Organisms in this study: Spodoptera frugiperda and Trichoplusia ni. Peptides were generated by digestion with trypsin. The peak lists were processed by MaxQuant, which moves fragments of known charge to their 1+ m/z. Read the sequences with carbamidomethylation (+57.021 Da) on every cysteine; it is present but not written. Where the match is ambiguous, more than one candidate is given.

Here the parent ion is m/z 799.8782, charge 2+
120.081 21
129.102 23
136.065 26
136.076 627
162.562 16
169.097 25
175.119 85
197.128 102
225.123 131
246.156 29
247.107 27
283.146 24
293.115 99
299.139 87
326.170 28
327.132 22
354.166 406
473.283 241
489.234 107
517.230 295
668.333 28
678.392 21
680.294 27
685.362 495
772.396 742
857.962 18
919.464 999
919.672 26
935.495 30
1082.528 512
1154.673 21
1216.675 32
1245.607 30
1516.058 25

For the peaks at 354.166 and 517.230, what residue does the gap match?
The gap amounts to 163.064; the matching residue is tyrosine (Y) at residue mass 163.063.

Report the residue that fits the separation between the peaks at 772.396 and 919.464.
The distance between the peaks is 147.068, which fits the residue mass of phenylalanine (F), 147.068.

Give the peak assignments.
imm F 120.081 | imm Y 136.076 | y1+ 175.119 | a2+ 197.128 | b2+ 225.123 | y2+ 246.156 | internal EY 293.115 | internal YY-CO 299.139 | a3+ 326.170 | internal YY 327.132 | b3+ 354.166 | y4+ 473.283 | a4+ 489.234 | b4+ 517.230 | y6-NH3+ 668.333 | b5+ 680.294 | y6+ 685.362 | y7+ 772.396 | y8+ 919.464 | y9+ 1082.528

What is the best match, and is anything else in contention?
[Gln->pyro-Glu]-QIEYYFSPDNLAR (secure, 99%)

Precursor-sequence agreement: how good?
Referenced to the computed m/z of 799.8779, the error is +0.4 ppm.

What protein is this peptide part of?
La-related protein 1 isoform X1 (LOC118281112, A0A9R0E1W7, Spodoptera frugiperda), residues 489 to 501; the same sequence is also encoded elsewhere (other genes: 1).